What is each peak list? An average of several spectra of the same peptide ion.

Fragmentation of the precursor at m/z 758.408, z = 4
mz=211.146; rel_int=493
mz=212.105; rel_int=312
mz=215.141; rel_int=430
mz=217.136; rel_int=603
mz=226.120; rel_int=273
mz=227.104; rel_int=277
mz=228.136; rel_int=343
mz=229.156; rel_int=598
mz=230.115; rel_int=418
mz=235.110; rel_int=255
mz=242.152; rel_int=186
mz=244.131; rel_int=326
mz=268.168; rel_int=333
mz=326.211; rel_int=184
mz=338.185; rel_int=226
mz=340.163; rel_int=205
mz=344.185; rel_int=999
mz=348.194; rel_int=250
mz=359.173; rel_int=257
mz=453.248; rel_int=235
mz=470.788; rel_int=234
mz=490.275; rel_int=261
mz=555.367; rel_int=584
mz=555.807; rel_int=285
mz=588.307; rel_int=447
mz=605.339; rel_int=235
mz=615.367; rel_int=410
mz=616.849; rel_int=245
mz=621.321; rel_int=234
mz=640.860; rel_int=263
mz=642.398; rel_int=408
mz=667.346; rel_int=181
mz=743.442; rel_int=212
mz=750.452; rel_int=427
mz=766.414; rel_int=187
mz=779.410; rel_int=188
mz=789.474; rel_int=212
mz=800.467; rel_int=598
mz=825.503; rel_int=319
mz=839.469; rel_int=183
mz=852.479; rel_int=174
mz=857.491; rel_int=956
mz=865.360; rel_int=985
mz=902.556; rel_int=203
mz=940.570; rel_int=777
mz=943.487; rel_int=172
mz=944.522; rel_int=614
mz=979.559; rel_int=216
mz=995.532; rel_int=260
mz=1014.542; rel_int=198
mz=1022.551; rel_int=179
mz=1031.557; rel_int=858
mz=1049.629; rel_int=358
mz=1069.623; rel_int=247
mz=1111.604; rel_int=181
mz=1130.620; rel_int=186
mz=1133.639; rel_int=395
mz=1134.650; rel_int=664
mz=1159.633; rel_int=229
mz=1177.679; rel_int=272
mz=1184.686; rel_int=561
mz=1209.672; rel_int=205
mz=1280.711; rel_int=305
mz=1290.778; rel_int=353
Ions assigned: 555.367 y_5, 642.398 y_6, 743.442 y_7, 800.467 y_8, 857.491 y_9, 944.522 y_10, 1130.620 y_12, 230.115 b_3, 490.275 b_5, 621.321 b_6, 1031.557 b_10, 839.469 y_9-H2O, 1014.542 y_11-NH3, 212.105 b_3-H2O, 359.173 b_4-H2O, 348.194 internal-SFI
Assignment: AASFIMPSIIDRSPLMVAVSSGGTSPVLAR
Reliability: 90%
Next best: none close
Chemical formula: C133H224N36O40S2; Bonds covered: 11 of 29; Protein: Siroheme synthase (cysG, P0AEA8); Taxon: Escherichia coli; Order not shown by the fragments: A1-S3, F4-I5, P7-I10, D11-A18, V19-S20, P26-R30

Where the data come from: The material is from Escherichia coli. Fragmentation was done with HCD.